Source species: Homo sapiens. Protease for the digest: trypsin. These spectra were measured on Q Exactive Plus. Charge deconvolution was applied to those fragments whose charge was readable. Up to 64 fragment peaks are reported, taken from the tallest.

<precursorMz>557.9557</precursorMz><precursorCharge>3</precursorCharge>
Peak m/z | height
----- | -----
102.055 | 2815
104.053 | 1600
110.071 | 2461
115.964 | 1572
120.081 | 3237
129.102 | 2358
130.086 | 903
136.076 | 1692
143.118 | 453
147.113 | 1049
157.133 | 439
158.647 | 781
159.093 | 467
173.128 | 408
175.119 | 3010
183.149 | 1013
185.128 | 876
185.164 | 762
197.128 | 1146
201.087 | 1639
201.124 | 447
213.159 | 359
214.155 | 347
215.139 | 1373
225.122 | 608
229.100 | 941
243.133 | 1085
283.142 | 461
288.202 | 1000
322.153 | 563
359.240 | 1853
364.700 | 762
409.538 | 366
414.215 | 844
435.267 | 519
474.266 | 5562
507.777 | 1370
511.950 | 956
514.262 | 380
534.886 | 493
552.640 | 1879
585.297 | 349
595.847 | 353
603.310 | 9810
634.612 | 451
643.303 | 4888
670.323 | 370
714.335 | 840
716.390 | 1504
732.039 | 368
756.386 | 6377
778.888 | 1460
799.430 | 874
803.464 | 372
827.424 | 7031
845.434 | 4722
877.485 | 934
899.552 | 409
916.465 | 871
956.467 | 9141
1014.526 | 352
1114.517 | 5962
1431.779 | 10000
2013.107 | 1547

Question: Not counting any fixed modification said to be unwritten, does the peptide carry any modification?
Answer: The answer is no.

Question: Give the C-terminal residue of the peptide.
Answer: Arginine, written R.

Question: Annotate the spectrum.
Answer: 102.06 is immonium E; 157.13 is LA-CO internal; 175.12 is y1; 185.13 is LA internal; 201.09 is AE internal; 215.14 is EL-CO internal; 225.12 is EL-H2O internal; 243.13 is EL internal; 288.20 is y2; 322.15 is b5++; 359.24 is y3; 414.22 is b7++; 474.27 is y4; 514.26 is b4; 585.30 is y5-H2O; 603.31 is y5; 643.30 is b5; 716.39 is y6; 756.39 is b6; 799.43 is a7; 827.42 is b7; 845.43 is y7; 916.47 is y8; 956.47 is b8

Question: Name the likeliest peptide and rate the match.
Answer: LRDEELAELEDALR
Confidence: 99%